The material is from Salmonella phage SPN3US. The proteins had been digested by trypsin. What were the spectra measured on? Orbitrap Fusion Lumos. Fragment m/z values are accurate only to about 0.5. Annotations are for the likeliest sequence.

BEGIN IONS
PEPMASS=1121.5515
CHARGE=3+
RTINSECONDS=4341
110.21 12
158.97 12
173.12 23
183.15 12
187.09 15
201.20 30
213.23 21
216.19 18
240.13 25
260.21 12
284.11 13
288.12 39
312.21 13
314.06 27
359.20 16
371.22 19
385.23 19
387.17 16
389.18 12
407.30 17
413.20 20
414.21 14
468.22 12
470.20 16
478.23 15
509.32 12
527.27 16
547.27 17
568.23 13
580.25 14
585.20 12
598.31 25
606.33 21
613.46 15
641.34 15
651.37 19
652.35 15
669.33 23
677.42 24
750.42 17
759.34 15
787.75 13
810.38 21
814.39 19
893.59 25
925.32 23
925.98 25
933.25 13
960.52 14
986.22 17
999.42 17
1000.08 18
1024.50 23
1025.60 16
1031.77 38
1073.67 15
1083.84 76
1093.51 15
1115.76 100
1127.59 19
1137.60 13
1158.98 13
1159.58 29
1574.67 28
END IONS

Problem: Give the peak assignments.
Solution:
y2: 260.21
y3: 407.30
y4: 478.23
y5: 606.33
y6: 677.42
y7: 814.39
y9: 1024.50
y10: 1137.60
y16++: 925.98
y18++: 1031.77
y21++: 1159.58
b2: 201.20
b4: 387.17
b9: 933.25
y3-H2O: 389.18
b2-H2O: 183.15
b3-H2O: 240.13
b5-H2O: 470.20
a2: 173.12
a4: 359.20
Imm-H: 110.21
Imm-W: 158.97
y9 M+1: 1025.60

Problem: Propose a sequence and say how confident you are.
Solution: VTGETNTDDLSPAPDAWSRPDIPLHAQAM(ox)LK
Chance of being right: 99%

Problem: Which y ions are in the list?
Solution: y2, y3, y4, y5, y6, y7, y9, y10, y16, y18 and y21.

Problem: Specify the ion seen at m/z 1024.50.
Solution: You are looking at y9 at m/z 1024.50, which corresponds to the last 9 residues (PLHAQAMLK), charge 1+.